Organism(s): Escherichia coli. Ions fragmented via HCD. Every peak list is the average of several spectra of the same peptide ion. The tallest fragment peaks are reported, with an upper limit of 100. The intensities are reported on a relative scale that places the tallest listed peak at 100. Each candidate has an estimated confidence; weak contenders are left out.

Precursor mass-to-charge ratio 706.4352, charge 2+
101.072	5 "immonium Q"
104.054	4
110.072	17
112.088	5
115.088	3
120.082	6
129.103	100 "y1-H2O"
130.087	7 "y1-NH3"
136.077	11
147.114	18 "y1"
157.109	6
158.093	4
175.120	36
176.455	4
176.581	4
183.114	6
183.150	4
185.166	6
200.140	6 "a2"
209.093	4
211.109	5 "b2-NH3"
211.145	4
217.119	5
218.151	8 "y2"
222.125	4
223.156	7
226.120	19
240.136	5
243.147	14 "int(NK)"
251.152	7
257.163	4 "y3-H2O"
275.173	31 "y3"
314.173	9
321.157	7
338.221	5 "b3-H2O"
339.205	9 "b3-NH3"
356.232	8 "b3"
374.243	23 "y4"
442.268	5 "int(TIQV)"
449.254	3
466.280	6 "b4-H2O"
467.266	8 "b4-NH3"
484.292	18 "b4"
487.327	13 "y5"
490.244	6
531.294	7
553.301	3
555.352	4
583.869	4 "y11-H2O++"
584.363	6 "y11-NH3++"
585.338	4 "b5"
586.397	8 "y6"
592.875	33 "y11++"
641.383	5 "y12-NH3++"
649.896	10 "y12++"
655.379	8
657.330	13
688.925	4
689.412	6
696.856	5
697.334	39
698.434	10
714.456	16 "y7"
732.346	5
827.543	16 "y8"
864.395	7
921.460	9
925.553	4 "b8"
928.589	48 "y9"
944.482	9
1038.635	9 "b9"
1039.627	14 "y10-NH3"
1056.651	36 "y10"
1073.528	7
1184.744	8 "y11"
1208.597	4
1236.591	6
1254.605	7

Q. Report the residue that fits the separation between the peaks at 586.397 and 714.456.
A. Observed difference: 128.059. Matching residue: glutamine (Q). Residue mass: 128.059.

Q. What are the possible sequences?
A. LNKQTIQVIVGAK (99%)